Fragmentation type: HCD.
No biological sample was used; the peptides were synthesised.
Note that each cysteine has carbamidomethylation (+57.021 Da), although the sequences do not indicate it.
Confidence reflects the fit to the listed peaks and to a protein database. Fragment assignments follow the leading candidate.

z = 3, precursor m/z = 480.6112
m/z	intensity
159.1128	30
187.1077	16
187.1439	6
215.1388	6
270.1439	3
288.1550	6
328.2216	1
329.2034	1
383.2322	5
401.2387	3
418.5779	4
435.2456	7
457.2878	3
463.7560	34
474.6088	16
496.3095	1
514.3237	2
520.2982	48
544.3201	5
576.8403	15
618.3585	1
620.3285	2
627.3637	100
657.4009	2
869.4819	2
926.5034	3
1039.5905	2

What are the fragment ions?
- y4, 457.2878
- y5, 544.3201
- y6, 657.4009
- y6²⁺, 329.2034
- y8, 869.4819
- y8²⁺, 435.2456
- y9, 926.5034
- y9²⁺, 463.7560
- y10, 1039.5905
- y10²⁺, 520.2982
- y11²⁺, 576.8403
- y12²⁺, 627.3637
- y12³⁺, 418.5779
- b2, 187.1077
- b3, 288.1550
- b4, 401.2387
- b5, 514.3237
- y12-H2O²⁺, 618.3585
- b3-H2O, 270.1439
- b4-H2O, 383.2322
- b5-H2O, 496.3095
- a2, 159.1128
- parent-H2O³⁺, 474.6088
- int(TI-CO), 187.1439
- int(TI), 215.1388
- int(TIL), 328.2216

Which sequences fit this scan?
SVTILGPDISPGRK
Probability correct: 99%